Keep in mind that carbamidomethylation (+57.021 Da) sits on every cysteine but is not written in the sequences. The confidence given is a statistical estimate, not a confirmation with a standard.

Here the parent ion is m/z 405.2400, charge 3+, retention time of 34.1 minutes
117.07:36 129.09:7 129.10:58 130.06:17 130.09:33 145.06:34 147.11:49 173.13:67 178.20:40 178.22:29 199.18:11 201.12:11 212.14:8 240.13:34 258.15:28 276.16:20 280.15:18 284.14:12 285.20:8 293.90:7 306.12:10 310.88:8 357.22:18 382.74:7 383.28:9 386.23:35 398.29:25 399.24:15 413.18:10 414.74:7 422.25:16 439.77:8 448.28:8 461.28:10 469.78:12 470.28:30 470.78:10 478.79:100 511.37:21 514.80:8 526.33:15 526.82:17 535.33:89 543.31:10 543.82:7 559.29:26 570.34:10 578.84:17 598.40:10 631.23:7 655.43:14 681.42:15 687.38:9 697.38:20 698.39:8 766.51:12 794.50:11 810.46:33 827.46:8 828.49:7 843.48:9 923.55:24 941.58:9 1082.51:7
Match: GSLIRKPWEK
How sure: 99%
Chemical formula: C56H92N16O14; Calculated mass: 1212.6979 Da; Error: +0.2 ppm; Intensity explained: 70%; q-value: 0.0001
Assignments:
  117.07 a2
  129.10 y1-H2O
  130.09 y1-NH3
  145.06 b2
  147.11 y1
  173.13 SL-CO internal
  201.12 SL internal
  240.13 b3-H2O
  258.15 b3
  276.16 y2
  280.15 y4++
  284.14 PW internal
  285.20 RK internal
  357.22 y8+++
  383.28 LIR internal
  386.23 y9+++
  398.29 IRK internal
  399.24 p-H2O+++
  413.18 PWE internal
  422.25 y6++
  469.78 b8++
  470.28 y7-NH3++
  478.79 y7++
  511.37 LIRK internal
  526.33 y8-H2O++
  526.82 y8-NH3++
  535.33 y8++
  559.29 y4
  570.34 y9-NH3++
  578.84 y9++
  655.43 b6
  687.38 y5
  843.48 y6

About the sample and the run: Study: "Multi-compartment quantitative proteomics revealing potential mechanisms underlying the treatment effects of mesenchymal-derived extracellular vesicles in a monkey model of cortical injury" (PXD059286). The analysed material came from Macaca mulatta. Experimental condition: material: depleted plasma; health: cortical injury of primary motor cortex; time: 14 days after injury (before second infusion). Proteolysis: trypsin. Instrument: Orbitrap Fusion Lumos; fragmentation: HCD.